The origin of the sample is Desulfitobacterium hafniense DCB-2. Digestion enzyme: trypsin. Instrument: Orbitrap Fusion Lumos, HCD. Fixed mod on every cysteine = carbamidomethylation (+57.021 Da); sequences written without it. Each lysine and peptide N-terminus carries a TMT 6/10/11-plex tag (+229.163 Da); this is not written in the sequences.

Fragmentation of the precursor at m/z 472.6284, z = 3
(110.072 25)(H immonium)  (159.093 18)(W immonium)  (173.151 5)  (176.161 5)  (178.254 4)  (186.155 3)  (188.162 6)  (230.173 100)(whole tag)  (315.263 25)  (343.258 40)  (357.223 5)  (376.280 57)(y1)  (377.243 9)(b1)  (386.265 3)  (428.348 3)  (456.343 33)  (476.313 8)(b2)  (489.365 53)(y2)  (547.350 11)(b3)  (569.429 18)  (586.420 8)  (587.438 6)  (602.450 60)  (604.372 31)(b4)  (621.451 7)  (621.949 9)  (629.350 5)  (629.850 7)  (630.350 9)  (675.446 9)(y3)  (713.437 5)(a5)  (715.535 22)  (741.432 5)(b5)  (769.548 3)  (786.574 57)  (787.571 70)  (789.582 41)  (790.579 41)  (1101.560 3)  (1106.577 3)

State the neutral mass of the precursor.
First m/z − 1.00728, then × 3: 1414.863 Da.

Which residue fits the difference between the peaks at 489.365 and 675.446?
The interval measures 186.081 and matches tryptophan (W), residue mass 186.079.

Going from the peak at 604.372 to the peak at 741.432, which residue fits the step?
The gap amounts to 137.060; the matching residue is histidine (H) at residue mass 137.059.

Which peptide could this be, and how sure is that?
FVAGHWLK, 99%

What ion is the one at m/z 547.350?
m/z 547.350, ion b3, the first 3 residues (FVA), charge 1+.

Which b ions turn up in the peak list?
b1, b2, b3, b4 and b5.

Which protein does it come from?
Uncharacterized protein (Dhaf_1524, B8FP51), residues 253 to 260.